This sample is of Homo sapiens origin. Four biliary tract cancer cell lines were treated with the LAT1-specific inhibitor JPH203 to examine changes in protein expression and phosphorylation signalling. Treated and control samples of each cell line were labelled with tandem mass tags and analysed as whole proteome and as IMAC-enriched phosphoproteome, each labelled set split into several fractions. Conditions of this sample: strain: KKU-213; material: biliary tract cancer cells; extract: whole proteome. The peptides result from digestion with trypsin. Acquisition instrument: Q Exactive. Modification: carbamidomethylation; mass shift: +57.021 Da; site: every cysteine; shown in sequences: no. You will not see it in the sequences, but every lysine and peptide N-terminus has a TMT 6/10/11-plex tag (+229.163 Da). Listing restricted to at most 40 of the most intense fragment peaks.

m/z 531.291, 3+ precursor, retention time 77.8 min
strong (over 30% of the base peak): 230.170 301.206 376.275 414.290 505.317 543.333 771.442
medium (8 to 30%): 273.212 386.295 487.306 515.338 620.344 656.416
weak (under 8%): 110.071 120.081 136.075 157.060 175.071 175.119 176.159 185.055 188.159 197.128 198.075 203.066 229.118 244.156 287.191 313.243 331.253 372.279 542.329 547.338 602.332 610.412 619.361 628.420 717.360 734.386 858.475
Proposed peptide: ALELDSNN(+0.98)EK, 0.85 / ALELDSN(+0.98)NEK, 0.10
Same sequence; the site is what is uncertain.
Formula: C62[13C]8H116N14[15N]2O25; Calculated monoisotopic mass: 1590.8507 Da; Protein: Peptidyl-prolyl cis-trans isomerase FKBP4 (FKBP4, Q02790); Protein positions: 345-354; Species: Homo sapiens
Ion assignments for the leading candidate:
  543.33 b3
  376.28 y1
  230.17 tag ion
  414.29 b2
  505.32 y2
  301.21 b1
  771.44 b5
  515.34 a3
  656.42 b4
  620.34 y3
  273.21 a1
  487.31 y2-H2O
  386.30 a2
  185.06 int(DS-H2O)
  602.33 y3-H2O
  717.36 y4-NH3
  229.12 int(LD)
  175.07 int(DS-CO)
  628.42 a4
  203.07 int(DS)
  734.39 y4
  244.16 y2-H2O++
  858.48 b6